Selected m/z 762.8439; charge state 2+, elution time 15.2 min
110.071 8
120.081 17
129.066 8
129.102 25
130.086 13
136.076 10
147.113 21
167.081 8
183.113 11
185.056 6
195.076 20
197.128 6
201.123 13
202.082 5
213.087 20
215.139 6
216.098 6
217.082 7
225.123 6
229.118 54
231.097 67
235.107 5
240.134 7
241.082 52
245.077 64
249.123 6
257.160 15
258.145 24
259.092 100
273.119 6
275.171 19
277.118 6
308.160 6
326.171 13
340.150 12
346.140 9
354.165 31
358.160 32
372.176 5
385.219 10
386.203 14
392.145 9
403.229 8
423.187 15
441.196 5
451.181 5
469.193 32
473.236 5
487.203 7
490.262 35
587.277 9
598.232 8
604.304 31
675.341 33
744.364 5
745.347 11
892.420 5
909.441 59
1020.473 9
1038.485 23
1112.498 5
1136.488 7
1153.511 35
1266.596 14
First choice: EELDEFSANSQQK - 99%
Mods: none; Elemental formula: C63H97N17O27; Calculated monoisotopic mass: 1523.6740 Da; Precursor mass error: -0.5 ppm; Bond coverage: 10 of 12; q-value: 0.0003; Precursor neutral mass: 1523.673 Da
What each peak is:
ion	m/z
y1	147.113
y2	275.171
y3	403.229
y4	490.262
y5	604.304
y6	675.341
y8	909.441
y9	1038.485
y10	1153.511
y11	1266.596
b2	259.092
b3	372.176
b4	487.203
y1-H2O	129.102
y1-NH3	130.086
y2-H2O	257.160
y2-NH3	258.145
y3-H2O	385.219
y3-NH3	386.203
y4-NH3	473.236
y5-NH3	587.277
y7-H2O	744.364
y7-NH3	745.347
y8-NH3	892.420
y9-H2O	1020.473
y10-NH3	1136.488
b2-H2O	241.082
b3-H2O	354.165
b4-H2O	469.193
b5-H2O	598.232
a2	231.097
int(LD-CO)	201.123
int(NS)	202.082
int(SQ)	216.098
int(DE-CO)	217.082
int(LD)	229.118
int(FS)	235.107
int(DE)	245.077
int(EF-CO)	249.123
int(SAN)	273.119
int(EF)	277.118
int(ELD-H2O)	340.150
int(ELD)	358.160
int(DEF)	392.145
F immonium	120.081

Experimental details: Digestion: trypsin. These are HCD spectra acquired on Q Exactive.